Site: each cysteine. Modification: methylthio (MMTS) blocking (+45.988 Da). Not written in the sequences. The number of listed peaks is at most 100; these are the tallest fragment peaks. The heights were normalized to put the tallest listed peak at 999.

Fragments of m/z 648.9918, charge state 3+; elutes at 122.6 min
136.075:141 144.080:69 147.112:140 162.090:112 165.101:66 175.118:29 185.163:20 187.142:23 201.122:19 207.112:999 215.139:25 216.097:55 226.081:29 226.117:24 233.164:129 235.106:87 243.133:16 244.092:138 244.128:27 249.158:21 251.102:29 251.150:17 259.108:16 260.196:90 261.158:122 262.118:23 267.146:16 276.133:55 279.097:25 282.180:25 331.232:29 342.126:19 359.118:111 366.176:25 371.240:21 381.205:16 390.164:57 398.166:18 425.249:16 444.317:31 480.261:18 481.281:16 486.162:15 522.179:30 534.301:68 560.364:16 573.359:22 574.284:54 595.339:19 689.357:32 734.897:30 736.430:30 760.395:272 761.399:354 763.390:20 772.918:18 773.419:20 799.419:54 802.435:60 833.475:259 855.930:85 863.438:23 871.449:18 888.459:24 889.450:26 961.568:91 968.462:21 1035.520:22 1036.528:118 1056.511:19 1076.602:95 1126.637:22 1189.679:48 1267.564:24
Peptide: SFNEDYLDKPYELAIK (very high, 99%)
Mods: none; Molecular formula: C90H133N19O29; Precursor mass error: +1.0 ppm; Explained intensity: 56%; Bond coverage: 11 of 15; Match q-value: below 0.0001; From protein: 6-phosphofructo-2-kinase 2 (PFK27, Q12471); Taxon: Saccharomyces cerevisiae; Measured neutral mass: 1943.954 Da; Residues the ladder does not order: S1-F2, N3-Y6
Interpreted peaks:
- 136.075: Y immonium
- 147.112: y1
- 207.112: a2
- 215.139: EL-CO internal
- 216.097: NE-CO internal
- 226.081: NE-H2O internal
- 235.106: b2
- 243.133: EL internal
- 244.092: NE internal
- 244.128: DK internal
- 251.102: DY-CO internal
- 260.196: y2
- 262.118: FN internal
- 279.097: DY internal
- 331.232: y3
- 359.118: NED internal
- 390.164: PYE internal
- 444.317: y4
- 481.281: y8 2+
- 522.179: NEDY internal
- 573.359: y5
- 574.284: PYELA internal
- 595.339: y10 2+
- 736.430: y6
- 833.475: y7
- 855.930: y14 2+
- 961.568: y8
- 1076.602: y9
- 1189.679: y10

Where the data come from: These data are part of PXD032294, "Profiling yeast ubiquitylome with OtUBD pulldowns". The sample was prepared from Saccharomyces cerevisiae. The sample: material: whole cell lysate, affinity pulldown eluate; medium: YPD; time: mid-exponential phase. Proteolytic enzyme: trypsin. Recorded on Q Exactive.